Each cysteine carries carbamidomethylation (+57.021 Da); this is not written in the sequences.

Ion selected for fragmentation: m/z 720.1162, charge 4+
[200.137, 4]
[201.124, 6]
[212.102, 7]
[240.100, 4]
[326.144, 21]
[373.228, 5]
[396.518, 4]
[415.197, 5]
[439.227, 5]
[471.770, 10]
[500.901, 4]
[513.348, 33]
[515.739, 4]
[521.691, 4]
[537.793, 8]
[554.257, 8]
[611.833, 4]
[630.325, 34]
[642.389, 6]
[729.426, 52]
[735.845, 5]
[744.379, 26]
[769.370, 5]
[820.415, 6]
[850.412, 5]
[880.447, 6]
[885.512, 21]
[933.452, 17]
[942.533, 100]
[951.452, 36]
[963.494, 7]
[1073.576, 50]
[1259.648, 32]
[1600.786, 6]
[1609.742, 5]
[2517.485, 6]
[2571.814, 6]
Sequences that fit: {"KLMEQYGTPNNIDIWMGGVSEPLKR as its M+1 isotope": 0.90}
Molecular formula: C127H202N34O38S2 | Calculated monoisotopic mass: 2875.4361 Da | Backbone bonds with an ion: 12 of 24 | Organism: Homo sapiens
Annotated peaks:
* 200.14 = y3-NH3(2+)
* 212.10 = int. PN
* 326.14 = int. PNN
* 373.23 = b3
* 415.20 = int. DIW
* 439.23 = int. PNNI
* 471.77 = y9(2+)
* 513.35 = y4
* 554.26 = int. PNNID
* 630.33 = b5
* 642.39 = y5
* 729.43 = y6
* 744.38 = y13(2+)
* 850.41 = b7
* 885.51 = y8
* 933.45 = b8-H2O
* 942.53 = y9
* 951.45 = b8
* 963.49 = y17(2+)
* 1073.58 = y10
* 1259.65 = y11
* 1600.79 = b14-NH3

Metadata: The specimen is from Homo sapiens. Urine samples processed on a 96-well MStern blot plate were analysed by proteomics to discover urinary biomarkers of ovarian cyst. Sample conditions: material: urine; method: MStern blot, Q Exactive, 75 min gradient, DDA. enzyme=trypsin. The peptide ions were fragmented by HCD.